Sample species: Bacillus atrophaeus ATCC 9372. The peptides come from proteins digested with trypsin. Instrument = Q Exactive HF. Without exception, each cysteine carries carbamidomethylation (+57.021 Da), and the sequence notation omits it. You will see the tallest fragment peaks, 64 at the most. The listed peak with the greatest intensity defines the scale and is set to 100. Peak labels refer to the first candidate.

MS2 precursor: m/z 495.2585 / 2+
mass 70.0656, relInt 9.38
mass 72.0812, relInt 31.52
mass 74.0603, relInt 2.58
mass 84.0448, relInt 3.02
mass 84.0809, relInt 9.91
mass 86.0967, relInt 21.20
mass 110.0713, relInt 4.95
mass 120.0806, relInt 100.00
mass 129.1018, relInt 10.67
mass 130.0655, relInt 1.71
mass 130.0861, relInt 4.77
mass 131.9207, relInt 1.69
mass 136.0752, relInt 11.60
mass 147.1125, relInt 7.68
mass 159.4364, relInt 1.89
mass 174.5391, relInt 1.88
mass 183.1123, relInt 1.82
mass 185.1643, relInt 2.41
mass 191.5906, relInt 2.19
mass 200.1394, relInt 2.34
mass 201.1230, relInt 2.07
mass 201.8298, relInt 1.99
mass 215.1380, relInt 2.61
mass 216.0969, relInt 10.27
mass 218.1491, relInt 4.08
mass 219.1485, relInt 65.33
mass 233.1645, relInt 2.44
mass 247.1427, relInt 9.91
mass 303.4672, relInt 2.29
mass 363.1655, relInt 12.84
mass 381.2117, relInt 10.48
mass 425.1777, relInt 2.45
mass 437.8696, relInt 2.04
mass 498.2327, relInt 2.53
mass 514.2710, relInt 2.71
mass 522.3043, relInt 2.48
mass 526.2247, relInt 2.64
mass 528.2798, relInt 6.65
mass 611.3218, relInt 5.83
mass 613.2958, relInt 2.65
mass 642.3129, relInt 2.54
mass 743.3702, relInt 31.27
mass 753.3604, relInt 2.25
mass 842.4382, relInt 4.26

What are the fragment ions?
147.1125	y1
218.1491	y2
381.2117	y3
528.2798	y4
743.3702	y6
842.4382	y7
247.1427	b2
129.1018	y1-18
130.0861	y1-17
200.1394	y2-18
201.1230	y2-17
219.1485	a2
216.0969	internal-TN
363.1655	internal-TNF
425.1777	internal-NFY
526.2247	internal-TNFY
72.0812	immonium V
74.0603	immonium T
84.0809	immonium K-17
120.0806	immonium F
136.0752	immonium Y

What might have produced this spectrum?
1. FVTNFYAK: almost certain, 99%

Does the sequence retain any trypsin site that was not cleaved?
No, none.

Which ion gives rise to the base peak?
What appears at m/z 120.0806 is immonium F, namely the immonium ion of phenylalanine.

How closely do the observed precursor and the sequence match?
Theoretical m/z 495.2582; mass error +0.6 ppm.

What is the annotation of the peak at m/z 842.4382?
m/z 842.4382 is assigned as y7, that is, the last 7 residues (VTNFYAK), charge 1+.